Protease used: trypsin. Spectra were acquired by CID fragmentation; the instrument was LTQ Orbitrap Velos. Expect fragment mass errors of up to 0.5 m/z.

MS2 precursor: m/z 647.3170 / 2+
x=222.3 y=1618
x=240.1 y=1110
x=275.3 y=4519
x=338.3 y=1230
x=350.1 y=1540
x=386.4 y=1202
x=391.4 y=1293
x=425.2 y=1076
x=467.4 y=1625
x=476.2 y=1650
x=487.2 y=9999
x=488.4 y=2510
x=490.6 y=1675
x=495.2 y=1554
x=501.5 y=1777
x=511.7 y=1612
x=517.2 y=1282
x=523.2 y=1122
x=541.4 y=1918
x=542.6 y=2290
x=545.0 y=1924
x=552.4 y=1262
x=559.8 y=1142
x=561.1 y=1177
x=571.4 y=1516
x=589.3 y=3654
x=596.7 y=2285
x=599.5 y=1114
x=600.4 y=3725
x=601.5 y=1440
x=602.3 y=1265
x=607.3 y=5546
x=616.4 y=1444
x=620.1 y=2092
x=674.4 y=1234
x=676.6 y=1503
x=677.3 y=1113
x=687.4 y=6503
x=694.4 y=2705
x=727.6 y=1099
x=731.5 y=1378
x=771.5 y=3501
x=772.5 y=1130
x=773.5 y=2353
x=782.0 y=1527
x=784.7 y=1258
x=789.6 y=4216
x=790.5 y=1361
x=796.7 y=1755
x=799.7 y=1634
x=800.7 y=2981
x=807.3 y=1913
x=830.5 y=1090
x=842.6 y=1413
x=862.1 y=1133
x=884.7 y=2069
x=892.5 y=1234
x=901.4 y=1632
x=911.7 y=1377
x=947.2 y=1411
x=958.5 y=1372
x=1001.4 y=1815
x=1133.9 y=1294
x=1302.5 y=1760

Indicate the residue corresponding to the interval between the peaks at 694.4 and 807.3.
The gap equals 112.9 and corresponds to leucine or isoleucine (L/I), which has a residue mass of 113.1.

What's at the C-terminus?
Lysine, symbol K.

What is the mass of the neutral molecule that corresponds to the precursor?
Neutral mass = 2 × (m/z − 1.00728) = 1292.619 Da.

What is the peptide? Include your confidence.
1. DGYGTLSLPDQK | confident, 99%

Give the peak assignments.
275.3 = y2; 476.2 = b5-H2O; 487.2 = y4; 488.4 = y4 iso1; 589.3 = b6-H2O; 600.4 = y5; 601.5 = y5 iso1; 607.3 = b6; 687.4 = y6; 694.4 = b7; 807.3 = b8; 958.5 = y9

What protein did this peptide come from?
MORN repeat-containing protein 3 (MORN3, A0A8D1L074), residues 72 to 83.